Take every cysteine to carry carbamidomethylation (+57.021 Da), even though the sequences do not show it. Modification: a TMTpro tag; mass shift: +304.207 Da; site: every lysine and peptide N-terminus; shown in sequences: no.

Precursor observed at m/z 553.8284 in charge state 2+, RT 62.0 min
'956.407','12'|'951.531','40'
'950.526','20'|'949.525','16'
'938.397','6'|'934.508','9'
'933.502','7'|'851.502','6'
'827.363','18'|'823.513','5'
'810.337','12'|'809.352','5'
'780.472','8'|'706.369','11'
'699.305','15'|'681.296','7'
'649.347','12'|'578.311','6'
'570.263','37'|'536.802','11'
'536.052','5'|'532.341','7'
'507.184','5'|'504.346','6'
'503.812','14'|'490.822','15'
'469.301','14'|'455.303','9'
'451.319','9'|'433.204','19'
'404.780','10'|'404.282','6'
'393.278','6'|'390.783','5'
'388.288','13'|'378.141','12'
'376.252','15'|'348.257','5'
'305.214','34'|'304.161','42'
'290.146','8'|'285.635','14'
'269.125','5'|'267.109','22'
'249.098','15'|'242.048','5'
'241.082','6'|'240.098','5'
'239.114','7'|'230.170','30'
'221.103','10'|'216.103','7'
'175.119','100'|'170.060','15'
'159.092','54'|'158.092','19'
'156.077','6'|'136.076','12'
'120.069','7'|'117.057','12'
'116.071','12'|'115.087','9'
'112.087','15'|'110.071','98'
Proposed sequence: SGEQLLR
Certainty: 80%
Alternative assignments: SGEQILR (confidence 5%)
Mass alone cannot separate the I and L versions.
Precursor neutral mass: 1105.642 Da
Fragment assignments for the first candidate: 112.09 = imm(R-NH3) | 158.09 = y1-NH3 | 175.12 = y1 | 305.21 = whole tag | 578.31 = b3 | 706.37 = b4

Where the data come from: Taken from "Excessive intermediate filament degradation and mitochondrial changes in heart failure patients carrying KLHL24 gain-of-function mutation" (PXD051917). The analysed material came from Homo sapiens. Digestion was done with trypsin. For these measurements the instrument was Orbitrap Exploris 480 and fragmentation was done by HCD.